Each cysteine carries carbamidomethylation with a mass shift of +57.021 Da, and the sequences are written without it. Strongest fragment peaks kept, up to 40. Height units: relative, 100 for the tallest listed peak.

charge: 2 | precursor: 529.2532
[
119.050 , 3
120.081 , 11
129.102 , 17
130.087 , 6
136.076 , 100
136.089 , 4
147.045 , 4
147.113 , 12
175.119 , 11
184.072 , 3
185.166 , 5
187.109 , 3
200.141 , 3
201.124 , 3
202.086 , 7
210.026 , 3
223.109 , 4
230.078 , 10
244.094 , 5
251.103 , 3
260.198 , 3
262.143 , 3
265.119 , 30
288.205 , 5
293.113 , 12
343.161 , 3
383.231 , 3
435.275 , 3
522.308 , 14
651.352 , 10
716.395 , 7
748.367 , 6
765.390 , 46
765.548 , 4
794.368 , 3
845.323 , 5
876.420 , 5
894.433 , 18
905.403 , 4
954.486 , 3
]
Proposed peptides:
1. YENESFIR	99%
Modifications: none; Calculated mass: 1056.4876 Da; Intensity explained: 68%; Order not fixed by the main ion series: none
Fragment annotation:
175.119	y1
288.205	y2
435.275	y3
522.308	y4
651.352	y5
765.390	y6
894.433	y7
293.113	b2
748.367	y6-NH3
876.420	y7-H2O
265.119	a2
244.094	internal EN
120.081	F immonium
136.076	Y immonium

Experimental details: Conditions of this sample: organism: Plasmodium falciparum; strain: NF54; extract: streptavidin pull-down of biotinylated proteins; method: nanoLC-MS/MS Orbitrap Exploris 480 DDA positive mode. Proteolytic enzyme: trypsin. Acquired with HCD fragmentation.